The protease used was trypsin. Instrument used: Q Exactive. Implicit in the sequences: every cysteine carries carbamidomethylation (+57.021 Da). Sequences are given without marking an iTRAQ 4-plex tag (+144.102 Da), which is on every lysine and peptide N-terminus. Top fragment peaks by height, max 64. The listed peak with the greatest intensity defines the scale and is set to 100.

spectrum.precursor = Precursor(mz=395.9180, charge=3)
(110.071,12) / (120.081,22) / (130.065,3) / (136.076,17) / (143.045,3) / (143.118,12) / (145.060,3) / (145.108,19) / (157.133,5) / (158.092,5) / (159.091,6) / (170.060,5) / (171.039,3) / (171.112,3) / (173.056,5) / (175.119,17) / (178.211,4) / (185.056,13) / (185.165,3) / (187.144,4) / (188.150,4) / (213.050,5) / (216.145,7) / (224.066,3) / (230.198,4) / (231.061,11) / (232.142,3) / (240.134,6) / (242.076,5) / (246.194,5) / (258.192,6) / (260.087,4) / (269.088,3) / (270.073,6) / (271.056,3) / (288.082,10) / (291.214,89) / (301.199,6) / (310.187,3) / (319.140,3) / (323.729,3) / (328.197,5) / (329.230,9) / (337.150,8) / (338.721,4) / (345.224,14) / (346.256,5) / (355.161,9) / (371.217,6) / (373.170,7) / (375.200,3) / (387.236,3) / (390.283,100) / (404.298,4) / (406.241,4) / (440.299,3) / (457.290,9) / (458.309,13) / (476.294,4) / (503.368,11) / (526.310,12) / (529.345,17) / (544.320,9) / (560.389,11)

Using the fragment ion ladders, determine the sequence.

Since the precursor at m/z 395.9180 has charge 3+, its neutral mass is 1184.732 Da.

y ions read from the C-terminal end; the starting point is water plus a proton (19.018):
y1 175.119: +156.101 = R
y3 345.224: +170.105 = a gap that fits A + V, or G + L/I (order open)
y4 458.309: +113.085 = L/I
y5 529.345: +71.036 = A
Step from the final y ion to the whole peptide (MH+): 656.39 = residues left unassigned

b ions read from the N-terminal end; the starting point is a proton (1.007):
b1 216.145: +215.138 = A with the terminal +144.10
b2 329.230: +113.085 = L/I
b3 457.290: +128.060 = Q
b4 544.320: +87.030 = S

Between the cleavages of b 544.320 and y 529.345, by the precursor mass: 113.08 = L/I

Partial sequence: ALQSLAL<gap 170.105>R. I and L are not distinguished.

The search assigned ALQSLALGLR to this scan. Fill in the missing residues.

170.105 = GL (calculated 170.106)
Its calculated mass is 1184.736 Da, and the precursor gives 1184.732.

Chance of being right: 0.99
What each peak is: [(145.108, "intact tag"), (158.092, "y1-NH3"), (175.119, "y1"), (188.150, "a1"), (216.145, "b1"), (328.197, "y3-NH3"), (329.230, "b2"), (345.224, "y3"), (440.299, "y4-H2O"), (457.290, "b3"), (458.309, "y4"), (526.310, "b4-H2O"), (529.345, "y5"), (544.320, "b4")]